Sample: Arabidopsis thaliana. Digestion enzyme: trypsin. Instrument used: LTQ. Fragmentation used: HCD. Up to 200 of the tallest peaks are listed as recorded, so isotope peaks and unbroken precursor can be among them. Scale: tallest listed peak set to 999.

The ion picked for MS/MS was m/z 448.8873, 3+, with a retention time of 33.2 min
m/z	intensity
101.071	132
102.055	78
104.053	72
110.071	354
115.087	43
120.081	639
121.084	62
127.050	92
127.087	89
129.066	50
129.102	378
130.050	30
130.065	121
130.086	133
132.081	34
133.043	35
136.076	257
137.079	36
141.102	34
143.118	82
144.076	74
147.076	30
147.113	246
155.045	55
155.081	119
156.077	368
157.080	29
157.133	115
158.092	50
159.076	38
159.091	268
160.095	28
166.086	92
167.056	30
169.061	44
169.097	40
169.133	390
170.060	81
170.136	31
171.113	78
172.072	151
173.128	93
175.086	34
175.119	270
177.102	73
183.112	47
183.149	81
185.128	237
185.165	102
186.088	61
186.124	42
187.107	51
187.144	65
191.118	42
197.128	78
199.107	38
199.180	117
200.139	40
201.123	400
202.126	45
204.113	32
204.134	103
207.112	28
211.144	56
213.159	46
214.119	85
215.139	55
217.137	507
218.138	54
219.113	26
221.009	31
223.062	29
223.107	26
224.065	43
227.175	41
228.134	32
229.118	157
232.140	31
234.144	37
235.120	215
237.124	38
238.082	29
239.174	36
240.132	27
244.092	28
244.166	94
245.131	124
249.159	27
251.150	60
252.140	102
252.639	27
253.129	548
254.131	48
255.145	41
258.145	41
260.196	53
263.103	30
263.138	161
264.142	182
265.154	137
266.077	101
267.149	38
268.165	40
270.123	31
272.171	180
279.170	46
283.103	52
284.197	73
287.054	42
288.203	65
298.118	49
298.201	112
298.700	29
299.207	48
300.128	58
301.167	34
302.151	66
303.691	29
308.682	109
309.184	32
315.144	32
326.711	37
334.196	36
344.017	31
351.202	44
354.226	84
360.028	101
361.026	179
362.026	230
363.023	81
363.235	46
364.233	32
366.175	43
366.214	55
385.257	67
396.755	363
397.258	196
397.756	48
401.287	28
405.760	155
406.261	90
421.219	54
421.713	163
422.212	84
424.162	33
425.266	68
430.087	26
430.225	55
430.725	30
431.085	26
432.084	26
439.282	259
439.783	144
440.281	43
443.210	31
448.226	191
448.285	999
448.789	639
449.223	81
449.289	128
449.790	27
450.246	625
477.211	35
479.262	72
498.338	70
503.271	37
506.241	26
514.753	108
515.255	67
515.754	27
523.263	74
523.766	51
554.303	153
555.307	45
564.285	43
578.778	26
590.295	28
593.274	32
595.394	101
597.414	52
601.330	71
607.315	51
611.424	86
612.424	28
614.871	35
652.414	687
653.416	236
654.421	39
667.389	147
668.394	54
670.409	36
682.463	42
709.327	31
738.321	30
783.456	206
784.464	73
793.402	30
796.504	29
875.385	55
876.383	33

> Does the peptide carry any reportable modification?
No reportable modification.

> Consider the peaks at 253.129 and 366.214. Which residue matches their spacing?
The spacing comes out at 113.085. That corresponds to leucine or isoleucine (L/I), residue mass 113.084.

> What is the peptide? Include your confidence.
NGQWQDLHIPH
Match probability: 99%
Other contenders: n/a

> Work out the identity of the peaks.
101.071 -> immonium Q | 110.071 -> immonium H | 144.076 -> a2 | 155.045 -> b2-17 | 156.077 -> y1 | 157.080 -> y1 M+1 | 159.091 -> immonium W | 160.095 -> immonium W M+1 | 172.072 -> b2 | 235.120 -> y2-18 | 252.140 -> y4^2 | 252.639 -> y4^2 M+1 | 253.129 -> y2 | 254.131 -> y2 M+1 | 283.103 -> b3-17 | 300.128 -> b3 | 308.682 -> y5^2 | 309.184 -> y5^2 M+1 | 366.214 -> y3 | 421.219 -> y7-18^2 | 421.713 -> y7-17^2 | 422.212 -> y7-17^2 M+1 | 430.225 -> y7^2 | 430.725 -> y7^2 M+1 | 443.210 -> precursor-17^3 | 503.271 -> y4 | 514.753 -> y8-17^2 | 515.255 -> y8-17^2 M+1 | 515.754 -> y8-17^2 M+2 | 523.263 -> y8^2 | 523.766 -> y8^2 M+1 | 578.778 -> y9-17^2

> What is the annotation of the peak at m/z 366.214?
m/z 366.214 is labelled y3, which refers to the last 3 residues (IPH), charge 1+.